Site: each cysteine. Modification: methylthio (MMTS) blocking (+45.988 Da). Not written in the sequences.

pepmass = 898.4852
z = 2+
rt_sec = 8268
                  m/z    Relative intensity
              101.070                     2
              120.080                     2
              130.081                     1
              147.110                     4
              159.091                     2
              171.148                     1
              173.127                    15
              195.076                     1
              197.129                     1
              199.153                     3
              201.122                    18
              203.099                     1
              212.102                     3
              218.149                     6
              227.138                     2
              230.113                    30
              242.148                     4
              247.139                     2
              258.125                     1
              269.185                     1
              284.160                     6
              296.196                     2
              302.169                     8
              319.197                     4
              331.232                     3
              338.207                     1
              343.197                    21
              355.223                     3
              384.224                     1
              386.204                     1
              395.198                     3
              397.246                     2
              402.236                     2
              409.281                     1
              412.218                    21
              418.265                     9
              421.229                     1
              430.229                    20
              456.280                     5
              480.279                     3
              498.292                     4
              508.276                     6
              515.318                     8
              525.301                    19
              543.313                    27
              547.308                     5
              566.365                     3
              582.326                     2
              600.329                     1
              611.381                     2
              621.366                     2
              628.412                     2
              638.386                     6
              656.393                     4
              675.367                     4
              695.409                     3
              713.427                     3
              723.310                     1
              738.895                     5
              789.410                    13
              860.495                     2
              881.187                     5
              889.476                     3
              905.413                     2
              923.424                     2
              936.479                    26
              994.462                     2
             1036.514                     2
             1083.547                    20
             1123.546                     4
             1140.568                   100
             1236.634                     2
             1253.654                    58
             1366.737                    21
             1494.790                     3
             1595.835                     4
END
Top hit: SITQLLGFFNQESLAK, 99%
Molecular formula: C82H130N20O25; Monoisotopic mass: 1794.9516 Da; Precursor mass error: +2.4 ppm; Matched intensity: 87%; Bonds covered: 13 of 15; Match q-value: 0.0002
Annotated peaks: 1140.568 -> y10; 1253.654 -> y11; 230.113 -> TQ internal; 543.313 -> b5; 936.479 -> y8; 343.197 -> ITQ internal; 412.218 -> b4-H2O; 1366.737 -> y12; 430.229 -> b4; 1083.547 -> y9; 525.301 -> b5-H2O; 201.122 -> b2; 173.127 -> a2; 789.410 -> y7; 418.265 -> y4; 515.318 -> a5; 302.169 -> b3; 284.160 -> b3-H2O; 638.386 -> b6-H2O; 218.149 -> y2; 547.308 -> y5; 738.895 -> y13-H2O^2; 456.280 -> ITQL internal; 1595.835 -> y14; 656.393 -> b6; 675.367 -> y6; 242.148 -> QL internal; 1123.546 -> y10-NH3; 1494.790 -> y13; 713.427 -> b7; 331.232 -> y3; 889.476 -> parent-H2O^2; 212.102 -> TQ-H2O internal; 695.409 -> b7-H2O; 1236.634 -> y11-NH3; 120.080 -> immonium F; 101.070 -> immonium Q; 402.236 -> a4; 860.495 -> b8

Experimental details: The sample was obtained from Paramecium triaurelia. Recorded for this sample: strain: 51; material: whole cells; time: about 1.5 h before onset of autogamy; extract: anti-FLAG immunoprecipitation. Proteins were proteolysed with trypsin. The data come from LTQ Orbitrap Elite.